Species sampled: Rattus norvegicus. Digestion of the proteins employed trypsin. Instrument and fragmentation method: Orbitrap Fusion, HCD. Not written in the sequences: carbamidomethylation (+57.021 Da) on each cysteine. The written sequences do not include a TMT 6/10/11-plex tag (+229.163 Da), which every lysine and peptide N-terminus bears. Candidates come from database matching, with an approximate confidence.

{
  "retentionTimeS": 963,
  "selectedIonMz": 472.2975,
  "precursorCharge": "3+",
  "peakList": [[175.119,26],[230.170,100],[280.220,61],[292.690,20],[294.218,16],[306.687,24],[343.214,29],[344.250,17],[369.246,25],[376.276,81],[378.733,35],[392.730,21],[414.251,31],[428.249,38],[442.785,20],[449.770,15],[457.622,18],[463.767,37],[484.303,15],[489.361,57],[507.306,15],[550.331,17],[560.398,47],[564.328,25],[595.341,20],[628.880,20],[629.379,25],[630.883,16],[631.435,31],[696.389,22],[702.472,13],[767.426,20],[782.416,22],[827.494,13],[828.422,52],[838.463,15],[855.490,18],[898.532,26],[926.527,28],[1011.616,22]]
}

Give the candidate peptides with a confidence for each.
RPETAAALK
ID confidence: almost certain
Other candidates: none close

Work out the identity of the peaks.
cleaved tag = 230.170 | b3 2+ = 306.687 | y1 = 376.276 | b5 2+ = 392.730 | b6 2+ = 428.249 | b7 2+ = 463.767 | y2 = 489.361 | y3 = 560.398 | b3-NH3 = 595.341 | y4 = 631.435 | b4-NH3 = 696.389 | y5 = 702.472 | b5-NH3 = 767.426 | a6 = 827.494 | b6-NH3 = 838.463 | b6 = 855.490 | a7 = 898.532 | b7 = 926.527